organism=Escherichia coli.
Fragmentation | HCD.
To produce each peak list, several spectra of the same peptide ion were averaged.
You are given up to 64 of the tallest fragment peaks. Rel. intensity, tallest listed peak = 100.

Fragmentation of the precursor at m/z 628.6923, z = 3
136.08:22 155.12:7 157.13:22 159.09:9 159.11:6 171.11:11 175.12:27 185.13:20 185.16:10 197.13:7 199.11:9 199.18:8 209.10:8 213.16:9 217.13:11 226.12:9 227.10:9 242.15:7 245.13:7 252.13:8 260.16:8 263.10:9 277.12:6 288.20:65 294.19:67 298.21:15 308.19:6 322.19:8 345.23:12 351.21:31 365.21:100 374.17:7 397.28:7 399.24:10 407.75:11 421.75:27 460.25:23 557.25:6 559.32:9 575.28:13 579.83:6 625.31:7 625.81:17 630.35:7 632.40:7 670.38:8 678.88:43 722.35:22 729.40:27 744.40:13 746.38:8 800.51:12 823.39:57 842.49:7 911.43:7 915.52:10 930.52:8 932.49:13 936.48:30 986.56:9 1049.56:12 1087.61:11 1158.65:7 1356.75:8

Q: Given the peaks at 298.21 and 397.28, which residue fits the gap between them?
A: Delta = 99.07; match: valine (V) (residue mass 99.07).

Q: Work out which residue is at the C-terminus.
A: R, that is, arginine.

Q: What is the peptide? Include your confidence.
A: ALIVMPTATADIKVDAVR, 99%

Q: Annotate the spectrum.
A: y1 at 175.12; y3 at 345.23; y4 at 460.25; y5 at 559.32; y7 at 800.51; y8 at 915.52; y9 at 986.56; y10 at 1087.61; y11 at 1158.65; y11++ at 579.83; y12++ at 630.35; y13 at 1356.75; y13++ at 678.88; y14++ at 744.40; b2 at 185.13; b3 at 298.21; b4 at 397.28; a2 at 157.13; PTATAD internal at 557.25

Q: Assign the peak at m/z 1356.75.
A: The ion observed at m/z 1356.75 is y13. It represents the last 13 residues (PTATADIKVDAVR), charge 1+.